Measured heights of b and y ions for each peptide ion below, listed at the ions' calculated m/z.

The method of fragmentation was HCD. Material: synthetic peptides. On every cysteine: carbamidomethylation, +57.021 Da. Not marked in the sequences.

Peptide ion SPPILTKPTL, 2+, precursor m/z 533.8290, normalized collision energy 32
132.102 <6> = y1
185.092 <75> = b2
233.150 <5> = y2
282.145 <21> = b3
330.202 <47> = y3
395.229 <10> = b4
441.787 <38> = y8++
458.297 <26> = y4
468.282 <2> = b9++
490.313 <89> = y9++
508.313 <7> = b5
559.345 <29> = y5
609.361 <2> = b6
672.429 <40> = y6
737.456 <1> = b7
785.513 <18> = y7
882.566 <100> = y8
979.619 <1> = y9

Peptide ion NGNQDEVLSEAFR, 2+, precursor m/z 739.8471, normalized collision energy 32
172.072 <23> = b2
175.119 <48> = y1
286.115 <18> = b3
322.187 <14> = y2
393.224 <31> = y3
414.173 <70> = b4
522.267 <28> = y4
533.264 <6> = y9++
609.299 <77> = y5
722.383 <100> = y6
821.452 <49> = y7
950.494 <43> = y8
1065.521 <64> = y9
1193.580 <18> = y10

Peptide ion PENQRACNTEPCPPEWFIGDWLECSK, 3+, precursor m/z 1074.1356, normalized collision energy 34
147.113 <7> = y1
227.103 <19> = b2
234.145 <14> = y2
394.175 <28> = y3
428.690 <5> = b7++
485.712 <10> = b8++
523.218 <23> = y4
536.235 <14> = b9++
600.757 <21> = b10++
625.305 <9> = b5
627.795 <4> = y10++
636.302 <13> = y5
649.283 <16> = b11++
822.381 <29> = y6
833.882 <10> = y13++
856.373 <5> = b7
882.409 <100> = y14++
937.408 <5> = y7
970.416 <8> = b8
994.430 <44> = y8
1071.464 <7> = b9
1107.514 <21> = y9
1200.506 <81> = b10
1254.582 <23> = y10
1440.662 <19> = y11
1457.590 <25> = b12
1666.757 <13> = y13
1763.810 <13> = y14

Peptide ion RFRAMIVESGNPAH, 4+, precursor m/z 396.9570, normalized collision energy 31
156.077 <100> = y1
162.587 <7> = y3++
227.114 <13> = y2
266.161 <1> = b4++
324.167 <23> = y3
331.681 <8> = b5++
388.223 <23> = b6++
437.758 <22> = b7++
495.231 <3> = y5
502.279 <24> = b8++
545.795 <6> = b9++
574.306 <17> = b10++
582.263 <2> = y6
631.327 <2> = b11++
662.356 <1> = b5

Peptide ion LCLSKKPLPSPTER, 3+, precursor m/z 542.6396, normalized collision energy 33
175.119 <10> = y1
251.635 <8> = y4++
274.122 <45> = b2
295.151 <1> = y5++
304.162 <1> = y2
343.677 <30> = y6++
387.206 <5> = b3
405.209 <1> = y3
414.244 <9> = b7++
448.745 <2> = y8++
470.786 <3> = b8++
474.238 <2> = b4
502.262 <40> = y4
512.793 <10> = y9++
519.312 <1> = b9++
562.828 <1> = b10++
576.840 <4> = y10++
589.294 <22> = y5
602.333 <1> = b5
611.355 <2> = b11++
620.356 <14> = y11++
676.898 <31> = y12++
686.347 <100> = y6
730.428 <6> = b6
756.914 <22> = y13++
799.431 <7> = y7
827.481 <7> = b7
896.484 <71> = y8
940.565 <7> = b8
1024.579 <5> = y9
1152.674 <1> = y10

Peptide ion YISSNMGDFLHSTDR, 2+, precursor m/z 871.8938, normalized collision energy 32
175.119 <49> = y1
277.155 <58> = b2
290.146 <10> = y2
364.187 <18> = b3
391.194 <20> = y3
438.222 <2> = y7++
451.219 <2> = b4
478.226 <85> = y4
495.736 <2> = y8++
524.246 <7> = y9++
589.767 <11> = y10++
615.284 <89> = y5
646.788 <12> = y11++
690.304 <15> = y12++
696.302 <8> = b6
728.369 <36> = y6
733.820 <44> = y13++
790.362 <7> = y14++
868.351 <2> = b8
875.437 <68> = y7
990.464 <21> = y8
1015.419 <2> = b9
1047.485 <100> = y9
1128.503 <1> = b10
1178.526 <36> = y10
1265.562 <3> = b11
1292.569 <29> = y11
1352.594 <1> = b12
1379.601 <22> = y12
1466.633 <81> = y13
1568.669 <1> = b14
1579.717 <2> = y14